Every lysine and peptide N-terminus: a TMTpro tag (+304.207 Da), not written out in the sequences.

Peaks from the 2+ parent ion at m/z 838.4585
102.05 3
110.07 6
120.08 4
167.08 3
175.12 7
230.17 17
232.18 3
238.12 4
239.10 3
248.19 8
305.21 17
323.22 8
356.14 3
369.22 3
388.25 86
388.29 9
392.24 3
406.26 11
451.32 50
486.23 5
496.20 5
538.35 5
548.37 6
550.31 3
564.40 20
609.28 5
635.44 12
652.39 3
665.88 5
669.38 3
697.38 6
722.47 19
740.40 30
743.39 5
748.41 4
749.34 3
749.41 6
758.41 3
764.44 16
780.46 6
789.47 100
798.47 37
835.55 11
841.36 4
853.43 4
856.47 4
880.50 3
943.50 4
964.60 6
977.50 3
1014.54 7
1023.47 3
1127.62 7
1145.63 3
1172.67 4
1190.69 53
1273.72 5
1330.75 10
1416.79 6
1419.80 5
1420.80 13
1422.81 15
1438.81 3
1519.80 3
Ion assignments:
y1 +K 451.32
y2 +I 564.40
y3 +A 635.44
y4 +S 722.47
y5 +L 835.55
y6 +E 964.60
y8 +PE 1190.69
b1 +T(+79.97) 486.23
b4 +PEE 841.36
y8-18 1172.67
b4-98 743.39
b5-98 856.47
b6-98 943.50
b6-18 1023.47
b7-98 1014.54
b8-98 1127.62
parent-98^2+ 789.47
internal PEE 356.14
imm(E) 102.05
whole tag 305.21
Assignment: T(+79.97)PEELSAIK, 99%
Molecular formula: C59[13C]14H125N12[15N]4O25P
Explained intensity: 46%
Bond coverage: 7 of 8
Residues the ladder does not order: P2-E3

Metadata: Enzyme: trypsin. Dissociation method: HCD.